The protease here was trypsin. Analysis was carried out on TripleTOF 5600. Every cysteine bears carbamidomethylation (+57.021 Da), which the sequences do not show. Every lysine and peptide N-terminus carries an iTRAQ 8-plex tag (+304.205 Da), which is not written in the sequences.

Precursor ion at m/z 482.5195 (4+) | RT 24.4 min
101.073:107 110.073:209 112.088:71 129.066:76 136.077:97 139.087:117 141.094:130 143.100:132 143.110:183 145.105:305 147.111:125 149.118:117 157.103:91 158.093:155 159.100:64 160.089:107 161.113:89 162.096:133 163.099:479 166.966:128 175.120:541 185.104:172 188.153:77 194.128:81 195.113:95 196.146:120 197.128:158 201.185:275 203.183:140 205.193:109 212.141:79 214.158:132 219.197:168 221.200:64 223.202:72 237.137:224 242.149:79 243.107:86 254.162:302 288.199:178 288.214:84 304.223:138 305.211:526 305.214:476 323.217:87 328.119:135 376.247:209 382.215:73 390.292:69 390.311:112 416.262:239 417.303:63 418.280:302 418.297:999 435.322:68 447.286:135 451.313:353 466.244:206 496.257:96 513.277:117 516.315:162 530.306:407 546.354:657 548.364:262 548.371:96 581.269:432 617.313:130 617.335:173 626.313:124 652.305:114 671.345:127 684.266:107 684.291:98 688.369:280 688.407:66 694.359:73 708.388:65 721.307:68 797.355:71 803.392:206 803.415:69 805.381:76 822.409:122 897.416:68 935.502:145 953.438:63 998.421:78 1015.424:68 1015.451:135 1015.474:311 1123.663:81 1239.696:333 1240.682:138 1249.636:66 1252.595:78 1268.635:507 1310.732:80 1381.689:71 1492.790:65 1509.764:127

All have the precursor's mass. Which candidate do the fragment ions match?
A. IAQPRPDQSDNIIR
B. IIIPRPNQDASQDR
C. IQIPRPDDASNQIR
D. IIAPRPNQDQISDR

IQIPRPDDASNQIR, candidate C.

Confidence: 99%
Peaks accounted for:
112.088: Imm-R-NH3
158.093: y1-NH3
175.120: y1
288.199: y2
305.211: cleaved tag
416.262: y3
418.297: b1
513.277: y4-NH3
530.306: y4
546.354: b2
581.269: int PRPDD
617.335: y5
626.313: y11-NH3++
652.305: int PRPDDA
671.345: y6-NH3
688.369: y6
803.392: y7
1015.474: y9
1239.696: b8
1268.635: y11
1310.732: b9
1509.764: y13